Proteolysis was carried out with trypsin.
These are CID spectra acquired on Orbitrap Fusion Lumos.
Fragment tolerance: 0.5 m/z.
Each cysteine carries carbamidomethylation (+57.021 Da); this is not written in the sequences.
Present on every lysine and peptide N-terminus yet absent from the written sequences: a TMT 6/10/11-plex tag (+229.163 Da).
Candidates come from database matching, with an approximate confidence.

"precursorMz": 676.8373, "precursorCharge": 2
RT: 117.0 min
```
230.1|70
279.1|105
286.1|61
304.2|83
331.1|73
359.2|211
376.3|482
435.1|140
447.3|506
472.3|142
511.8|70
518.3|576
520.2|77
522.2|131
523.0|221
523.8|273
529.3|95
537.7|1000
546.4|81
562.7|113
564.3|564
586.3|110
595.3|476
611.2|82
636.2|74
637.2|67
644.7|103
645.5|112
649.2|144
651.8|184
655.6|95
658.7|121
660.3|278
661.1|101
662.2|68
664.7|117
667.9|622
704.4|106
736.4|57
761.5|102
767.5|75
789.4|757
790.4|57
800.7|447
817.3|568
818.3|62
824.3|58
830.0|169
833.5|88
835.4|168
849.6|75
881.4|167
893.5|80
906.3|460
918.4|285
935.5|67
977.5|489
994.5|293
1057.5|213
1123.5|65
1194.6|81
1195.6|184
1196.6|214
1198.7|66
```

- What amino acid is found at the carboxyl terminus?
  Tyrosine [Y].

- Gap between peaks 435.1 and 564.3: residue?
  With a residue mass of 129.0, glutamate (E) matches the gap of 129.2.

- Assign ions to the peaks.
  279.1 → y2 +PY
435.1 → y3 +R
564.3 → y4 +E
824.3 → y6 +ME
881.4 → y7 +G
994.5 → y8 +L
359.2 → b1 +E
472.3 → b2 +L
529.3 → b3 +G
660.3 → b4 +M
789.4 → b5 +E
918.4 → b6 +E
537.7 → b7²⁺ +R
586.3 → b8²⁺ +P
977.5 → y8-NH3
1057.5 → b7-NH3
331.1 → a1
667.9 → parent-H2O²⁺
661.1 → b4 iso1
790.4 → b5 iso1

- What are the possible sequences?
  ELGMEERPY (99%)

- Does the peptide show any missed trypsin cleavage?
  Zero missed sites.

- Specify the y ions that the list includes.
  y2, y3, y4, y6, y7 and y8.

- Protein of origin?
  ADP-ribosylhydrolase ARH3 (Adprs, F7FP45), residues 240 to 248.